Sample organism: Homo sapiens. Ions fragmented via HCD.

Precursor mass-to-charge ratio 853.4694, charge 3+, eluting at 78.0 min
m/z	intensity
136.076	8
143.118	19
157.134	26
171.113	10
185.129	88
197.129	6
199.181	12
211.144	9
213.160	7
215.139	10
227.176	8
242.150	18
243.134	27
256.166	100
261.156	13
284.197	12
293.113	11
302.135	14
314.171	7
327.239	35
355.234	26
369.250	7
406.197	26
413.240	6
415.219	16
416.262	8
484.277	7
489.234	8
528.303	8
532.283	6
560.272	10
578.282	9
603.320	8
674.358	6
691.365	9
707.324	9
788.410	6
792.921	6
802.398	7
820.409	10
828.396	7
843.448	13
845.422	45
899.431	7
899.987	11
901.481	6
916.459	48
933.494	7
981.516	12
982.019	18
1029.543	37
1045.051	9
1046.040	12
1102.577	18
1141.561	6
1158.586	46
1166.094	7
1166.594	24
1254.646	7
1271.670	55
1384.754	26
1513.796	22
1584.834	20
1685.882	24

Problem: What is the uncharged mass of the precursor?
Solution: Result 2557.386 Da; calc: (m/z − 1.00728) × 3.

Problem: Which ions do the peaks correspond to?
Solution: 261.156 (y2) | 532.283 (y4) | 603.320 (y5) | 674.358 (y6) | 845.422 (y8) | 916.459 (y9) | 1029.543 (y10) | 1158.586 (y11) | 1271.670 (y12) | 1384.754 (y13) | 1513.796 (y14) | 1584.834 (y15) | 792.921 (y15++) | 1685.882 (y16) | 843.448 (y16++) | 899.987 (y17++) | 981.516 (y18++) | 1046.040 (y19++) | 1102.577 (y20++) | 185.129 (b2) | 256.166 (b3) | 355.234 (b4) | 828.396 (y8-NH3) | 899.431 (y9-NH3) | 1141.561 (y11-NH3) | 1254.646 (y12-NH3) | 157.134 (a2) | 327.239 (a4) | 143.118 (internal AV-CO) | 171.113 (internal AV) | 197.129 (internal LT-H2O) | 199.181 (internal IL-CO) | 213.160 (internal VL) | 215.139 (internal LT) | 227.176 (internal IL) | 242.150 (internal AAV) | 243.134 (internal LE) | 284.197 (internal AVL) | 293.113 (internal EY) | 302.135 (internal TAE) | 314.171 (internal AEI) | 406.197 (internal LEY) | 413.240 (internal AVLE) | 415.219 (internal LTAE) | 136.076 (immonium Y) | 982.019 (y18++ 13C)

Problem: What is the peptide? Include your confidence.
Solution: LAAVLEYLTAEILELAGNAARDNK
Confidence in the match: 99%

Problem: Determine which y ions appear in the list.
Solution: y2, y4, y5, y6, y8, y9, y10, y11, y12, y13, y14, y15, y16, y17, y18, y19 and y20.